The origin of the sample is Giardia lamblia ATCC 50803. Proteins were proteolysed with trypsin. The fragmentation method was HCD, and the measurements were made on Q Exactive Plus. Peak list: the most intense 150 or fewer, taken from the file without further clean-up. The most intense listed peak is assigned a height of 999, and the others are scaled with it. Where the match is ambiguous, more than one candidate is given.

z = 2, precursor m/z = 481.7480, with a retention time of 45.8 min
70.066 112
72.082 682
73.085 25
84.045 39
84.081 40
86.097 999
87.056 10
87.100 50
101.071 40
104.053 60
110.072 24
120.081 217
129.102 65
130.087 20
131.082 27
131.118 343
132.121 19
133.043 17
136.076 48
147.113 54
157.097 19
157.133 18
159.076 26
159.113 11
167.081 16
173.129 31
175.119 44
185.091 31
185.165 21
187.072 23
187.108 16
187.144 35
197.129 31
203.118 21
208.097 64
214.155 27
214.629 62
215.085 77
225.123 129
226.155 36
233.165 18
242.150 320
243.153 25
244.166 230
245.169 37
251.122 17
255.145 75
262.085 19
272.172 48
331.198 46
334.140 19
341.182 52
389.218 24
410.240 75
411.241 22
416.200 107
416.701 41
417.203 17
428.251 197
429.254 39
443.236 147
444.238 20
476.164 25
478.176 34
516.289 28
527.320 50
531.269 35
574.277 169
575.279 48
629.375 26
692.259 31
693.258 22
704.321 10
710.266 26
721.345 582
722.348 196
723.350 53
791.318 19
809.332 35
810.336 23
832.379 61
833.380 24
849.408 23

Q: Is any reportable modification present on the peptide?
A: Nope.

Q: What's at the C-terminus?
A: R, arginine.

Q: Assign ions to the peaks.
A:
  175.119 y1 +R
  272.172 y2 +P
  443.236 y4 +GN
  574.277 y5 +M
  721.345 y6 +F
  849.408 y7 +Q
  242.150 b2 +LQ
  389.218 b3 +F
  255.145 y2-NH3
  704.321 y6-NH3
  832.379 y7-NH3
  225.123 b2-NH3
  214.155 a2
  70.066 immonium P
  84.045 immonium Q-NH3
  86.097 immonium L/I
  87.056 immonium N
  101.071 immonium Q
  104.053 immonium M
  120.081 immonium F
  87.100 immonium L/I M+1
  243.153 b2 M+1
  444.238 y4 M+1
  575.279 y5 M+1
  722.348 y6 M+1
  723.350 y6 M+2
  833.380 y7-NH3 M+1

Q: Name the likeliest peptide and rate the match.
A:
#1 LQFMGNPR - 99%

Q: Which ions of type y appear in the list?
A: y1, y2, y4, y5, y6 and y7.